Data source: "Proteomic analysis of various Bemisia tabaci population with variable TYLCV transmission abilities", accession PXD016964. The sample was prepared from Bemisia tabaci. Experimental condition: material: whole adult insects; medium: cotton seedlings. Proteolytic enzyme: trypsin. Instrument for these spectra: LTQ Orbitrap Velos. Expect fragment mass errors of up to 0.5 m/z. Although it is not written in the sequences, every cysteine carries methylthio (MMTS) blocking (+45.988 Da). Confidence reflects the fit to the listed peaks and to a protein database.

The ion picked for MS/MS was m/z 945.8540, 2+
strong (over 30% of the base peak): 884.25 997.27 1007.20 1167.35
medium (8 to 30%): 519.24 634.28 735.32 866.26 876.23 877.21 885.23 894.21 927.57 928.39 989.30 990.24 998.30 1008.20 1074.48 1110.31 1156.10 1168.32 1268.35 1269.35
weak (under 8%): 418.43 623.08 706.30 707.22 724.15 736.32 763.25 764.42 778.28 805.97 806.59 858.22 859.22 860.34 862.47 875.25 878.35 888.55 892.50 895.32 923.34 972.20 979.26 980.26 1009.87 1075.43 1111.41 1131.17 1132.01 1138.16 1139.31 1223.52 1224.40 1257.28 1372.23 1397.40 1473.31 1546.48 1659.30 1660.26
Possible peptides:
  DNDCETGLLCTDTGEGR 0.99
Calculated mass: 1889.6900 Da
Explained intensity: 77%
Backbone bonds with an ion: 12 of 16
Protein match: Prohormone-3 (BEMITA_LOCUS12814, A0A9P0F940)
Position in protein: 100-116
Stretches of unproven order: D1-D3, G14-E15, G16-R17
Interpreted peaks: y8 = 884.25; y9 = 997.27; b9 = 1007.20; y11 = 1167.35; b8 = 894.21; y9 isotope = 998.30; y7 = 735.32; y12 = 1268.35; y8 isotope = 885.23; y10 = 1110.31; b8-18 = 876.23; y6 = 634.28; b9-17 = 990.24; y5 = 519.24; y11 isotope = 1168.32; b9-18 = 989.30; y12 isotope = 1269.35; y8-18 or a8 = 866.26; b9 isotope = 1008.20; b10 = 1156.10; b11 = 1257.28; y10 isotope = 1111.41; b10-18 = 1138.16; y13 = 1397.40; b6 = 724.15; y7 isotope = 736.32; b5 = 623.08; b13 = 1473.31; b7-18 = 763.25; b12 = 1372.23; b15 = 1659.30; b8 isotope = 895.32; y14 = 1546.48; b15 isotope = 1660.26